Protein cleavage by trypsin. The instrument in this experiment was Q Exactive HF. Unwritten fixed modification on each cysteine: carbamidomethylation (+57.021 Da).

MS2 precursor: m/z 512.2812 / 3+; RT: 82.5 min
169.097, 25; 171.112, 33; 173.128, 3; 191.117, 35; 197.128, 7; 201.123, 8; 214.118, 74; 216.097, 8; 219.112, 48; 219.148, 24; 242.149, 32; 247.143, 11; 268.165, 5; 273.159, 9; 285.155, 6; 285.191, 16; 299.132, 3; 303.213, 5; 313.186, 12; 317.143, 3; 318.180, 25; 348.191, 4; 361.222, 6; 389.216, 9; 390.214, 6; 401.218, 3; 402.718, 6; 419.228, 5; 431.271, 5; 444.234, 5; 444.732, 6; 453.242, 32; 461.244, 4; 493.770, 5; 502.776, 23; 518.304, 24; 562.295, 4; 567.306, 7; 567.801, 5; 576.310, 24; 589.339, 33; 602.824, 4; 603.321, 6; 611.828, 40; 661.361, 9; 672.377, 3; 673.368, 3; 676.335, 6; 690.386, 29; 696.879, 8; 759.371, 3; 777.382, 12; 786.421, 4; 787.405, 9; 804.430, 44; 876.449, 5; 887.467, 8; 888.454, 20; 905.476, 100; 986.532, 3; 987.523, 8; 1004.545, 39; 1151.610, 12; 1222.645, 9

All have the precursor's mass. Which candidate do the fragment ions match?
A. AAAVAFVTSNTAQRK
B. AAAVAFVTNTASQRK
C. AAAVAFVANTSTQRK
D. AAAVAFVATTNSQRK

Answer: B
Matching b and y ions: 16 for A, 19 for B, 14 for C and 15 for D.

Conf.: firm
Fragment assignments: 303.21: y2, 431.27: y3, 518.30: y4, 589.34: y5, 690.39: y6, 804.43: y7, 402.72: y7^2, 905.48: y8, 453.24: y8^2, 1004.55: y9, 502.78: y9^2, 1151.61: y10, 576.31: y10^2, 1222.65: y11, 611.83: y11^2, 661.36: y12^2, 696.88: y13^2, 214.12: b3, 313.19: b4, 672.38: y6-H2O, 786.42: y7-H2O, 787.41: y7-NH3, 887.47: y8-H2O, 888.45: y8-NH3, 444.23: y8-H2O^2, 444.73: y8-NH3^2, 986.53: y9-H2O, 987.52: y9-NH3, 493.77: y9-H2O^2, 567.31: y10-H2O^2, 567.80: y10-NH3^2, 602.82: y11-H2O^2, 603.32: y11-NH3^2, 285.19: a4, 171.11: internal-AV, 173.13: internal-VT-CO, 191.12: internal-AF-CO, 201.12: internal-VT, 216.10: internal-TN, 219.11: internal-AF, 219.15: internal-FV-CO, 242.15: internal-AAV, 247.14: internal-FV, 299.13: internal-TNT-H2O, 317.14: internal-TNT, 318.18: internal-VAF, 348.19: internal-FVT, 389.22: internal-AVAF, 419.23: internal-AFVT